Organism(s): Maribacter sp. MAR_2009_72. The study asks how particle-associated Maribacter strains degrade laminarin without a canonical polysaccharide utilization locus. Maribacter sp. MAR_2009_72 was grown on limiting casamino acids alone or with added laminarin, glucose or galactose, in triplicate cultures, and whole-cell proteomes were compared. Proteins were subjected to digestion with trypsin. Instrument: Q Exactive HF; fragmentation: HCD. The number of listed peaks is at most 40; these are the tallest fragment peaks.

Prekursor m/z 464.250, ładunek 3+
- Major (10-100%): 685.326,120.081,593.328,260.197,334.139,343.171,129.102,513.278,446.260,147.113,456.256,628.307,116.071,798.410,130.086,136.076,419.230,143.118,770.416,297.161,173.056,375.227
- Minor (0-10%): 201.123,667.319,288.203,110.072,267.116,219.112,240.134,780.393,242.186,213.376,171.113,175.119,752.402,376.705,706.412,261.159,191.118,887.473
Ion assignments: 147.113 -> y1 +K, 260.197 -> y2 +I, 375.227 -> y3 +D, 446.260 -> y4 +A, 593.328 -> y5 +F, 706.412 -> y6 +L, 343.171 -> b3 +RAD, 456.256 -> b4 +L, 513.278 -> b5 +G, 628.307 -> b6 +D, 685.326 -> b7 +G, 798.410 -> b8 +L, 129.102 -> y1-18, 130.086 -> y1-17, 242.186 -> y2-18, 667.319 -> b7-18, 780.393 -> b8-18, 770.416 -> a8, 143.118 -> internal-LG-28, 171.113 -> internal-LG, 173.056 -> internal-GD, 191.118 -> internal-FA-28, 219.112 -> internal-FA, 261.159 -> internal-LF, 334.139 -> internal-FAD, 120.081 -> imm F
Top hit: RADLGDGLFADIK - 99%
Backbone bonds with an ion: 10 of 12; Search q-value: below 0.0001; Neutral mass: 1389.728 Da; Order not fixed by the main ion series: R1-D3